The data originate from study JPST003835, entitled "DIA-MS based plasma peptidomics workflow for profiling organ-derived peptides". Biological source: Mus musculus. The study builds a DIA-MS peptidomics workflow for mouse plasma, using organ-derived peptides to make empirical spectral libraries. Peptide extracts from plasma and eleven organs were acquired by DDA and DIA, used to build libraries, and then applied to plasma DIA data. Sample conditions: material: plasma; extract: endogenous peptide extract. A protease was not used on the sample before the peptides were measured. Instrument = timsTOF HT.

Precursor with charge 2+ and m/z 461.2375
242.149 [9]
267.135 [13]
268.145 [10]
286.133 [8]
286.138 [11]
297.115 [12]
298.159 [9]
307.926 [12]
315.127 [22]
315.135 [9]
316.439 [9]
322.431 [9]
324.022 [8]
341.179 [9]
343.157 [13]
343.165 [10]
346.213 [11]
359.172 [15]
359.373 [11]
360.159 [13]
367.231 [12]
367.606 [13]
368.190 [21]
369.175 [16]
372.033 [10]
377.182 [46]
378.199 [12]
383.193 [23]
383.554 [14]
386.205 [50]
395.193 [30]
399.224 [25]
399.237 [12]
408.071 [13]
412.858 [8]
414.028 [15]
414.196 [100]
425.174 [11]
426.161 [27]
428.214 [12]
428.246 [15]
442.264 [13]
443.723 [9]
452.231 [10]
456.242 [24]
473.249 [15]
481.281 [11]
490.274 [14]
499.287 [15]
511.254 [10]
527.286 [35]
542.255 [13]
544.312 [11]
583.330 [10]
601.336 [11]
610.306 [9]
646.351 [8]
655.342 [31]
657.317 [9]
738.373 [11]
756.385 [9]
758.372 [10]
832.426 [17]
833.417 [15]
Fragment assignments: 267.135 [y2] | 395.193 [y3] | 315.127 [b4] | 414.196 [b5] | 527.286 [b6] | 655.342 [b7] | 756.385 [b8] | 377.182 [y3-18] | 490.274 [y4-18] | 832.426 [y8-18] | 833.417 [y8-17] | 297.115 [b4-18] | 738.373 [b8-18] | 386.205 [a5] | 499.287 [a6] | 452.231 [p-18^2] | 286.138 [int. ADV] | 399.224 [int. ADVL] | 442.264 [int. VLQT] | 456.242 [int. DVLQ]
Rank 1: AGADVLQTF (confidence 99%)
Mods: none
Elemental formula: C41H64N10O14
Calculated monoisotopic mass: 920.4603 Da
Mass error: +0.1 ppm
Bonds covered: 5 of 8
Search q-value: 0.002
From protein: S-methylmethionine--homocysteine S-methyltransferase BHMT2 (Bhmt2, Q91WS4)
Position in protein: 66-74
Residues whose order the peaks leave open: A1-D4